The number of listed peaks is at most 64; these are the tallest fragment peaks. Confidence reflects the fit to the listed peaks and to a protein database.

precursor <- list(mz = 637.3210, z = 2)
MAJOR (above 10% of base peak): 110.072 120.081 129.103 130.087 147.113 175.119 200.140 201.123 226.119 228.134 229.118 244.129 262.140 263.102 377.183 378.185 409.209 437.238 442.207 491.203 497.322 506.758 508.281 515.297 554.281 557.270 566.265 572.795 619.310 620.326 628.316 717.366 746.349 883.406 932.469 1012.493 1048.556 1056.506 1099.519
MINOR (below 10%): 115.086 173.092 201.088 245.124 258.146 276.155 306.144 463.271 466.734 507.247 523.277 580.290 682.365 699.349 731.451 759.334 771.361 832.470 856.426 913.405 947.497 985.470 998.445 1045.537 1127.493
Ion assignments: 628.316 parent-H2O^2, 572.795 y10^2, 515.297 y5, 175.119 y1, 437.238 y7^2, 717.366 y6, 1012.493 b9, 244.129 a3, 557.270 b5, 1099.519 b10, 1056.506 y9-NH3, 258.146 y5^2, 201.088 b2, 245.124 y2-NH3, 173.092 a2, 985.470 y8-NH3, 759.334 b6, 856.426 y7-NH3, 913.405 b8, 699.349 y6-H2O
Candidate: EAAERW[Oxidation]PGVSR
Confidence: 0.85
Mass error: +5.0 ppm
Share of listed intensity explained: 31%
Protein match: Large ribosomal subunit protein uL14 (rpl14, Q6LXE3)
Location: 116-126
Precursor neutral mass: 1272.627 Da

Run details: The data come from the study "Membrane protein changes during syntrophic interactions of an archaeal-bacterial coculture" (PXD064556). Species in the dataset: Nitratidesulfovibrio vulgaris str. Hildenborough and Methanococcus maripaludis S2. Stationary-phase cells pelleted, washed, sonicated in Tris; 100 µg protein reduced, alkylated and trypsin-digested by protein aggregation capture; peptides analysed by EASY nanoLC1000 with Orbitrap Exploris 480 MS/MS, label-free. Sample conditions: treatment: monoculture; material: whole cells; medium: CCMA medium, anaerobic, 37 °C; time: stationary phase. Proteolysis: trypsin. MS2 spectra: HCD, acquired on Orbitrap Exploris 480.